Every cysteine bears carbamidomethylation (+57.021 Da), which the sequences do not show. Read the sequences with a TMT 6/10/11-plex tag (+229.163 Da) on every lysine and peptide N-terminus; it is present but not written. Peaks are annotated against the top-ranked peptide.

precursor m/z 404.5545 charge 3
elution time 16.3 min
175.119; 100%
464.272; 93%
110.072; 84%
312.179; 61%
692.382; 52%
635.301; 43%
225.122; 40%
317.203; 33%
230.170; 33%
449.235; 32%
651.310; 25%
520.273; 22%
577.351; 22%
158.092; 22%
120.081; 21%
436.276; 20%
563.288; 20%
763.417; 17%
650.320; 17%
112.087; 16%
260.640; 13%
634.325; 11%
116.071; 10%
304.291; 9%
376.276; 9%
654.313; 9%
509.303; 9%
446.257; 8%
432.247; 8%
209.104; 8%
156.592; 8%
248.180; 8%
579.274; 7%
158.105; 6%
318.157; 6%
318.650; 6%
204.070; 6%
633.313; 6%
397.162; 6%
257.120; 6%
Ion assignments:
175.12: y1
464.27: b2
110.07: Imm-H
312.18: y2
692.38: b4
635.30: y5
225.12: y3++
317.20: b1
230.17: intact tag
449.24: y3
520.27: y4
577.35: b3
158.09: y1-NH3
120.08: Imm-F
436.28: a2
763.42: b5
112.09: Imm-R-NH3
260.64: y4++
446.26: b2-H2O
209.10: internal AH
156.59: y2++
318.16: y5++
Rank 1: SFLN(deam)AHHR
Match confidence: 0.99
Other contenders: none
Chemical formula: C51[13C]4H83N16[15N]O14
Precursor mass error: +0.6 ppm
Cleavages seen: 7 of 7
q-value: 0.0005
Source protein: Neuroendocrine secretory protein 55 (Gnas, Q792G6)
Organism: Rattus norvegicus
Neutral mass: 1210.642 Da
Order not shown by the fragments: none

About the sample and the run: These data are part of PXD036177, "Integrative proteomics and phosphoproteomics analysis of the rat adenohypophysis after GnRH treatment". The sample was taken from Rattus norvegicus. Cleaved with trypsin. Instrument and fragmentation method: Q Exactive HF, HCD.